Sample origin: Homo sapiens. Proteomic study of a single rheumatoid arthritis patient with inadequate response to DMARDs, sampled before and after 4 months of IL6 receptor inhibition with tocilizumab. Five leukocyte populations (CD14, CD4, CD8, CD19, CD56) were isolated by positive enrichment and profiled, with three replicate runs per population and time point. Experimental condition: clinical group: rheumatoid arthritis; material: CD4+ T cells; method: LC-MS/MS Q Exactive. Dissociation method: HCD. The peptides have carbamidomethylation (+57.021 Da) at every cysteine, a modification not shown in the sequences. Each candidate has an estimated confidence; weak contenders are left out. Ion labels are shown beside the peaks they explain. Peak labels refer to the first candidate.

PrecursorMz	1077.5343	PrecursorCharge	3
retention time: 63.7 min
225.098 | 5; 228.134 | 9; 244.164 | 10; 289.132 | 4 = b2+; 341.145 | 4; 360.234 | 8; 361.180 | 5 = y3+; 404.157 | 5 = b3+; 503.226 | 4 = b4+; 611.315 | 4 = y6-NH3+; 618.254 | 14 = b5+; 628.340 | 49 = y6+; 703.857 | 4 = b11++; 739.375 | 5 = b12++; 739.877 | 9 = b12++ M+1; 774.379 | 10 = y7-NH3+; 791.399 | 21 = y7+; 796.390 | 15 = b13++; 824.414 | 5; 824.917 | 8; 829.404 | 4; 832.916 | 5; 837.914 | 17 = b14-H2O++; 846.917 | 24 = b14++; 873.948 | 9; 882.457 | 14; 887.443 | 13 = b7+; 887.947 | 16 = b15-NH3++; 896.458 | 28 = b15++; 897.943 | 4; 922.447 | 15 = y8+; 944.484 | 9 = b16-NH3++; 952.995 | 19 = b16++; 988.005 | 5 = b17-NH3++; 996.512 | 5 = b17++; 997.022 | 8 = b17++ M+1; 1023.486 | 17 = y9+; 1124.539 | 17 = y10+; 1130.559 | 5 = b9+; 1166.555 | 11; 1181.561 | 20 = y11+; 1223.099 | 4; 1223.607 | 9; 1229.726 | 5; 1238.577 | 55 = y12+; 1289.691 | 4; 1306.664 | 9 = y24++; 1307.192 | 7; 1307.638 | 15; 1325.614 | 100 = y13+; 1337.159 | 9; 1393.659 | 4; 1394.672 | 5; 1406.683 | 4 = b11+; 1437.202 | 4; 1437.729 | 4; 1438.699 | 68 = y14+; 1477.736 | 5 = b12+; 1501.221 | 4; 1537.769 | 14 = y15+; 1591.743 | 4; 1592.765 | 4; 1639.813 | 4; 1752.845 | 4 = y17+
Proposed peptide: KCDVDIRKDLYANTVLSGGTTMYPGIADR picked at isotope +1
Confidence: strong, 90%
Modifications: only the fixed ones
Molecular formula: C138H225N39O46S2
Calculated monoisotopic mass: 3228.5907 Da
Intensity explained: 78%
Bond coverage: 20 of 28
Neutral mass: 3229.581 Da (M+1 peak)